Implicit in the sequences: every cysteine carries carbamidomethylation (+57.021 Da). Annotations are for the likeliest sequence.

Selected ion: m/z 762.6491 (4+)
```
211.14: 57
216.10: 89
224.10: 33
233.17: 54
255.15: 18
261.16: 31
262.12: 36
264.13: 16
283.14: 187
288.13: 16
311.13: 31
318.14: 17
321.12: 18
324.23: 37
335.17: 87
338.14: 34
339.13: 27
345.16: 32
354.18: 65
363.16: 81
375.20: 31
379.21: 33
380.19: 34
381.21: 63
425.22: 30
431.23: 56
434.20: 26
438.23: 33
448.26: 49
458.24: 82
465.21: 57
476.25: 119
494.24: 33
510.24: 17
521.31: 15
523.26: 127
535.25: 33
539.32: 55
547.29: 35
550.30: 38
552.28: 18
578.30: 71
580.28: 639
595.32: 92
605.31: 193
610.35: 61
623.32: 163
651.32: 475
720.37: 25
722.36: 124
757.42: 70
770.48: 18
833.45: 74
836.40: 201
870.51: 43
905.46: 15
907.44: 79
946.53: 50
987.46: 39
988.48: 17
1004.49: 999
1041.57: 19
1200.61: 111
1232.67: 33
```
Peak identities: 379.21 = y3 +FGR; 523.26 = y5 +GS; 580.28 = y6 +G; 651.32 = y7 +A; 722.36 = y8 +A; 836.40 = y9 +N; 907.44 = y10 +A; 1004.49 = y11 +P; 552.28 = y12^2+ +V; 1200.61 = y13 +P; 216.10 = b3 +TGG; 363.16 = b4 +F; 476.25 = b5 +L; 623.32 = b6 +F; 720.37 = b7 +P; 833.45 = b8 +I; 946.53 = b9 +L; 1232.67 = b12 +SQA; 987.46 = y11-NH3; 494.24 = y11-NH3^2+; 345.16 = b4-H2O; 458.24 = b5-H2O; 605.31 = b6-H2O; 335.17 = a4; 448.26 = a5; 595.32 = a6; 211.14 = int PI; 233.17 = int FL-CO; 261.16 = int FL; 262.12 = int GGF; 283.14 = int PAN; 324.23 = int PIL; 354.18 = int PANA; 375.20 = int FIN; 381.21 = int PSPV; 425.22 = int PANAA; 434.20 = int SQAF; 539.32 = int PILSQ; 550.30 = int PVPANA; 610.35 = int PILSQA
Sequence: TGGFLFPILSQAFINGPSPVPANAAGGSFGR [0.99]
Mods: none
Neutral mass: 3046.567 Da
Order not fixed by the main ion series: T1-G3, S10-A12, F13-S18, G27-S28, F29-R31

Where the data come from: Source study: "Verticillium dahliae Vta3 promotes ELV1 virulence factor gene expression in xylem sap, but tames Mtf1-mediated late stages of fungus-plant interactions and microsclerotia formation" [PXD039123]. The sample comes from Verticillium dahliae JR2. Recorded for this sample: strain: JR2; material: mycelium; medium: potato dextrose medium; time: 5 days growth; extract: GFP-Trap pull-down eluate. The enzyme used for digestion was trypsin. Spectra from Q Exactive HF. Note that fragments of known charge are reported as if singly charged.